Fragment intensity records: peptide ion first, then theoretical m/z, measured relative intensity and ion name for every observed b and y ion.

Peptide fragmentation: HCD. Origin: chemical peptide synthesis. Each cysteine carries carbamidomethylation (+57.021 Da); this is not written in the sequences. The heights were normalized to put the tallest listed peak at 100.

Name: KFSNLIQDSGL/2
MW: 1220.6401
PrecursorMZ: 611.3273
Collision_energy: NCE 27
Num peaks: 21
132.102 50 y1
189.123 87 y2
276.155 25 y3
352.211 7 b6++
363.203 4 b3
391.182 22 y4
416.240 5 b7++
473.753 8 b8++
477.246 7 b4
517.269 10 b9++
519.241 44 y5
545.780 9 b10++
590.330 40 b5
632.325 19 y6
703.414 100 b6
745.409 3 y7
831.472 53 b7
946.484 54 y9
946.499 54 b8
1033.531 53 b9
1090.553 54 b10

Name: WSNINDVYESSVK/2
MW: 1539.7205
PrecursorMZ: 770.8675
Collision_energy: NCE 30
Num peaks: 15
147.113 24 y1
246.181 10 y2
274.119 36 b2
333.213 13 y3
388.162 39 b3
420.245 38 y4
501.246 10 b4
549.288 29 y5
712.351 70 y6
811.420 37 y7
926.447 35 y8
1040.490 100 y9
1153.573 23 y10
1267.616 37 y11
1354.649 36 y12

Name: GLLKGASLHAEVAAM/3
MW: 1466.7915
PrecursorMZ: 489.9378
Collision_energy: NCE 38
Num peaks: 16
150.058 100 y1
171.113 11 b2
221.095 16 y2
284.197 5 b3
412.292 1 b4
439.266 72 b9++
469.313 1 b5
474.785 47 b10++
539.306 95 b11++
588.840 13 b12++
624.359 3 b13++
627.382 3 b7
740.466 26 b8
877.525 3 b9
948.562 2 b10
1077.605 2 b11